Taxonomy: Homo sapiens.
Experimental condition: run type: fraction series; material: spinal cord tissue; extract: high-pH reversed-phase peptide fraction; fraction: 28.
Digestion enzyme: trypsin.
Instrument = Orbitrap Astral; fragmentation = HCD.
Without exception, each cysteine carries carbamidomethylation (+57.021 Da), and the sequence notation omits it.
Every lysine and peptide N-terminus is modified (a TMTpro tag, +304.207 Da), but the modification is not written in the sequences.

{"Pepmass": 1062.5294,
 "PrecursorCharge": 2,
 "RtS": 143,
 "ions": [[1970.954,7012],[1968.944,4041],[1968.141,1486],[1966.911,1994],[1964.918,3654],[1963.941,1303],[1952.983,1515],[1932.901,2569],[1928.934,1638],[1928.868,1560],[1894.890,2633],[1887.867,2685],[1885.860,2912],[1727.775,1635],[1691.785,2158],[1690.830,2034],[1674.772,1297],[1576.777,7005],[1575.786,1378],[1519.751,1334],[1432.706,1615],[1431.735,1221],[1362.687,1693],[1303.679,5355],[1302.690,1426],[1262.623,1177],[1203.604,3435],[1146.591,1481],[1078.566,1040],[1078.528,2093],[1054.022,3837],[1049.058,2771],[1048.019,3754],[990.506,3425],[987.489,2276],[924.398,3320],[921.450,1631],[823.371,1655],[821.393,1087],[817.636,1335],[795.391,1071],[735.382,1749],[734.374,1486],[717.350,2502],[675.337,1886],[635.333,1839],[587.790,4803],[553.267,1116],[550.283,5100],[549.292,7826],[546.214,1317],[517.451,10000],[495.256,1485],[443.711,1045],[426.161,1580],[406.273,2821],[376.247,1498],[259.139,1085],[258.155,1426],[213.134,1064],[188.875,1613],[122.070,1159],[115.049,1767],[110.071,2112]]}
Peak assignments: y_7+ (734.374) | y_10+ (990.506) | y_12+ (1146.591) | y_13+ (1203.604) | y_14+ (1302.690) | y_15+ (1431.735) | y_17+ (1575.786) | y_18+ (1690.830) | b_2+ (549.292) | b_6+ (921.450) | b_11+ (1262.623) | y_2-H2O+ (258.155) | y_2-NH3+ (259.139) | y_7-NH3+ (717.350) | b_4-H2O+ (675.337) | b_18-NH3+ (1932.901) | a_1+ (406.273) | parent-NH3++ (1054.022)
Peptide matches:
#1 EDGSEVGVGGAQVTGSNTR (99%)
Modifications: only the fixed ones
Elemental formula: C79[13C]7H143N25[15N]2O35
Calculated monoisotopic mass: 2123.0415 Da
Precursor error: +1.3 ppm
Explained intensity: 27%
Bonds covered: 9 of 18
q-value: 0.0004
Protein match: Cullin-3 (CUL3, Q13618)
Protein positions: 570-588
Precursor neutral mass: 2123.044 Da